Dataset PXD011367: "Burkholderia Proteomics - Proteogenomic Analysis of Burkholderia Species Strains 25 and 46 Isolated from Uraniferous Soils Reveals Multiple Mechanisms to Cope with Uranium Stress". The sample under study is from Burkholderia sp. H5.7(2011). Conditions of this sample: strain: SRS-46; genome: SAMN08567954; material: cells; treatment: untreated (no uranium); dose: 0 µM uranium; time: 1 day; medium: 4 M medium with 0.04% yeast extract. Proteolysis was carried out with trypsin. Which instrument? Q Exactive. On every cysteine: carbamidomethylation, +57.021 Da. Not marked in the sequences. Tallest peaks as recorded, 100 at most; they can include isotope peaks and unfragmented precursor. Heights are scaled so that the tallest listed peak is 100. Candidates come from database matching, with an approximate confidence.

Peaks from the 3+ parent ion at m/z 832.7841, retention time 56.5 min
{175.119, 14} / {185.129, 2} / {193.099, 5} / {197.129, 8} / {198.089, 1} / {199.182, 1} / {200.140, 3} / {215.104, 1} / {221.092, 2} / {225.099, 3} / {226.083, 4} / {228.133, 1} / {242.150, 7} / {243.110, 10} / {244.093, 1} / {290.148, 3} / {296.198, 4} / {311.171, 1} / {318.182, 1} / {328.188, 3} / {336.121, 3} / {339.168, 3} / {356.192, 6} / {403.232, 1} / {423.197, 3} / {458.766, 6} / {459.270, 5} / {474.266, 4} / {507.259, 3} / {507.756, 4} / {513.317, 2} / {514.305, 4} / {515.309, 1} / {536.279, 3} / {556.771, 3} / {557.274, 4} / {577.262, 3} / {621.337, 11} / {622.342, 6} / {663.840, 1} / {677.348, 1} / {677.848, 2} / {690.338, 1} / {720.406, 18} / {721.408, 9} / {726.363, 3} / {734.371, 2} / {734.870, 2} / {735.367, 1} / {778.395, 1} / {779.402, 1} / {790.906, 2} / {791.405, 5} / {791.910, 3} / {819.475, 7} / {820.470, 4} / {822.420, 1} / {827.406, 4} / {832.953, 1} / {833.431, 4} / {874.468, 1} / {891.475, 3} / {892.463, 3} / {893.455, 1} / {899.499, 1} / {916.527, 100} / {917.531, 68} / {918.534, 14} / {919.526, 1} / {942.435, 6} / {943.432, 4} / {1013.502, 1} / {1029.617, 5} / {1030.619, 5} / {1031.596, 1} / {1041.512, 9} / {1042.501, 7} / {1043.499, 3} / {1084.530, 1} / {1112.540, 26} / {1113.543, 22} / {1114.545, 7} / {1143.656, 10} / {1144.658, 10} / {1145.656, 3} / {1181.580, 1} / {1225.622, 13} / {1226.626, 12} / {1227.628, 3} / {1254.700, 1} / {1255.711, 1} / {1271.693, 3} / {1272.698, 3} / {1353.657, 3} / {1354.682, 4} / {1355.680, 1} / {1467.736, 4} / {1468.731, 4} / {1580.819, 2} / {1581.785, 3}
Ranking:
1. GYDQLIHDVALQNLPVVFAIDR (almost certain)
Chemical formula: C114H178N30O33
Calculated mass: 2495.3173 Da
Precursor error: +5.3 ppm
Bonds covered: 19 of 21
Order not shown by the fragments: G1-Y2, Q4-L5
Matched peaks: 175.119 y1; 185.129 AL internal; 193.099 a2; 197.129 PV internal; 200.140 NL-28 internal; 215.104 DV internal; 221.092 b2; 228.133 NL internal; 242.150 QL internal; 243.110 QN internal; 244.093 DQ internal; 290.148 y2; 296.198 PVV internal; 311.171 y5(2+); 318.182 VFA internal; 336.121 b3; 356.192 LQN internal; 403.232 y3; 423.197 HDVA internal; 458.766 y8(2+); 459.270 y8(2+)+i; 474.266 y4; 514.305 PVVFA internal; 515.309 PVVFA internal+i; 556.771 b10(2+); 557.274 b10(2+)+i; 577.262 b5; 621.337 y5; 622.342 y5+i; 677.348 b12(2+); 690.338 b6; 720.406 y6; 721.408 y6+i; 734.371 b13(2+); 734.870 b13(2+)+i; 735.367 b13(2+)+2i; 790.906 b14(2+); 819.475 y7; 820.470 y7+i; 827.406 b7; 899.499 y8-17; 916.527 y8; 917.531 y8+i; 918.534 y8+2i; 942.435 b8; 943.432 b8+i; 1013.502 a9; 1029.617 y9; 1030.619 y9+i; 1041.512 b9; 1112.540 b10; 1113.543 b10+i; 1114.545 b10+2i; 1143.656 y10; 1144.658 y10+i; 1145.656 y10+2i; 1225.622 b11; 1226.626 b11+i; 1227.628 b11+2i; 1254.700 y11-17; 1255.711 y11-17+i; 1467.736 b13; 1468.731 b13+i; 1580.819 b14